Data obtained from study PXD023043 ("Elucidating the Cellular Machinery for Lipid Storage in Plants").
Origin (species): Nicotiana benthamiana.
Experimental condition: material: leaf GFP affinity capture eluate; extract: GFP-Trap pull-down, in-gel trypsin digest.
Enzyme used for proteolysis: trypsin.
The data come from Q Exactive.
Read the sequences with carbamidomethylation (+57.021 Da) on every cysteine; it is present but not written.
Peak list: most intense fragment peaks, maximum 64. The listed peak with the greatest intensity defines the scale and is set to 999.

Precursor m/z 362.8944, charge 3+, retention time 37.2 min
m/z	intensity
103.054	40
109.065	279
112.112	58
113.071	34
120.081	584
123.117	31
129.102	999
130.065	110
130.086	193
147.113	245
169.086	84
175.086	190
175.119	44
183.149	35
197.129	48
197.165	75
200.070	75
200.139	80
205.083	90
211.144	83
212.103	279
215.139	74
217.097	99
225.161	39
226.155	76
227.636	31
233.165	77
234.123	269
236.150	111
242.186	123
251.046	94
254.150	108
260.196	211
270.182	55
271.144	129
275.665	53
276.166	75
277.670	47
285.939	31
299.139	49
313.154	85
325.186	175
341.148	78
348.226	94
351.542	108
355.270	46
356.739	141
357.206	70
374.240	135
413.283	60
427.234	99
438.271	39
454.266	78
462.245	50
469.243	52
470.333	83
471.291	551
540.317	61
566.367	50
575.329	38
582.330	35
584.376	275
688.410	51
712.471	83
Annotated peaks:
147.113  y1 +K
260.196  y2 +I
374.240  y3 +N
471.291  y4 +P
236.150  y4++
584.376  y5 +L
712.471  y6 +K
356.739  y6++
413.283  y7++ +L
129.102  y1-H2O
130.086  y1-NH3
242.186  y2-H2O
454.266  y4-NH3
227.636  y4-NH3++
348.226  y6-NH3++
234.123  a2
325.186  internal LPN
355.270  internal LKL
438.271  internal LPNI
120.081  imm F
Assignment: NFLKLPNIK 99%
Calculated monoisotopic mass: 1085.6597 Da; Share of listed intensity explained: 56%; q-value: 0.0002; Stretches of unproven order: N1-F2